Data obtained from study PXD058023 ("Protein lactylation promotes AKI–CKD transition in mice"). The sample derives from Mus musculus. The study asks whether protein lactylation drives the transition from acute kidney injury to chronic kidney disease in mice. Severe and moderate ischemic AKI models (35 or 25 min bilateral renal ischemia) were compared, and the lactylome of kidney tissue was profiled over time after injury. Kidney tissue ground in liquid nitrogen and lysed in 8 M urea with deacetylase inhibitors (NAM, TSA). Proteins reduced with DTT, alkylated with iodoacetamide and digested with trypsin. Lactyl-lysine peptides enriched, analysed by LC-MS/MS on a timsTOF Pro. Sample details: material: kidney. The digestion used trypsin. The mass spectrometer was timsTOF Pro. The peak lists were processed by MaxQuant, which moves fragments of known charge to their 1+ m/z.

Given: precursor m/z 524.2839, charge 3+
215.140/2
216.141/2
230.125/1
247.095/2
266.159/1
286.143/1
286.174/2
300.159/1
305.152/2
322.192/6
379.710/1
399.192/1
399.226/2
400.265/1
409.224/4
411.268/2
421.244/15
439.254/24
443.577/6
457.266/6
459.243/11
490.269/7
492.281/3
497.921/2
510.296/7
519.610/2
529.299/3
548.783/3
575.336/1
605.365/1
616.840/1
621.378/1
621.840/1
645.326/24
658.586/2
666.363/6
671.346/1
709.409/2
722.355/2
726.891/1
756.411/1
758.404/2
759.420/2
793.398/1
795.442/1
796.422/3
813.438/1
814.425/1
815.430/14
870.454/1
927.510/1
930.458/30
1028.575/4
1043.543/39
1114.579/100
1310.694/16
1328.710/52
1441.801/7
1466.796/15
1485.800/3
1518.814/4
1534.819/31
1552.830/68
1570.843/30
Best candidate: ELK(+86.04)ALDGLWHFR [0.90]
Formula: C74H111N19O19; Calculated mass: 1569.8304 Da; Precursor error: -0.3 ppm; Intensity explained: 66%; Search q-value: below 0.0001; Protein's organism: Mus musculus; Residues whose order the peaks leave open: F11-R12
Fragment annotation:
215.140  a2
230.125  y3^2
286.174  internal K(+86.04)A
322.192  y2
379.710  y5^2
399.226  internal LDGL
439.254  b3-H2O
443.577  y10^3
457.266  b3
459.243  y3
510.296  b4-H2O
548.783  y9-H2O^2
645.326  y4
756.411  b6
758.404  y5
796.422  b7-NH3
813.438  b7
815.430  y6
930.458  y7
1043.543  y8
1114.579  y9
1310.694  y10-H2O
1328.710  y10
1441.801  y11
1570.843  prec